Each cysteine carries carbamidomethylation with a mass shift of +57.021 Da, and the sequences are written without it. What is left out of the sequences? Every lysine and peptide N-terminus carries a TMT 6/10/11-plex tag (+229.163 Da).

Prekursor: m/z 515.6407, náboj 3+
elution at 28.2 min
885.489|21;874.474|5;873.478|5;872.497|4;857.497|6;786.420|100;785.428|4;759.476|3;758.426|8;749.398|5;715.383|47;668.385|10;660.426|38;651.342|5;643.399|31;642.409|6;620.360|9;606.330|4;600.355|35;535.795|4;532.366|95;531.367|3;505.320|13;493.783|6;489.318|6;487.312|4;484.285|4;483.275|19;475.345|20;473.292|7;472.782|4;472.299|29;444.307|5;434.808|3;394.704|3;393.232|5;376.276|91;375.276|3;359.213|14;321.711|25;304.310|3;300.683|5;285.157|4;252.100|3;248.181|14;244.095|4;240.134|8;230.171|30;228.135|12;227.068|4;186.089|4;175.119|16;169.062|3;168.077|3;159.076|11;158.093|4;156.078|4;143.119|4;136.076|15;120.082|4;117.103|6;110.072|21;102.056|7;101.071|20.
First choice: EIQN[+0.9840]AVQGVK - almost certain, 99%
Calculated mass: 1543.8976 Da; Mass error: +1.8 ppm; Matched intensity: 69%; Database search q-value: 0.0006; Protein match: Clusterin (Clu, P05371); Organism: Rattus norvegicus; Neutral mass: 1543.900 Da
Annotation: imm(Q) 101.07 | imm(E) 102.06 | int QG-28 158.09 | int QG 186.09 | int VQ 228.14 | cleaved tag 230.17 | int QN[+0.9840] 244.10 | int VQG 285.16 | b1 359.21 | y1 376.28 | a2 444.31 | b2 472.30 | y2 475.35 | y3 532.37 | b3 600.36 | y4-18 642.41 | y4-17 643.40 | y4 660.43 | b4 715.38 | a5 758.43 | b5 786.42 | a6 857.50 | b6 885.49

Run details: The sample was sourced from Rattus norvegicus. Digest: trypsin. Instrument: Q Exactive HF; fragmentation: HCD.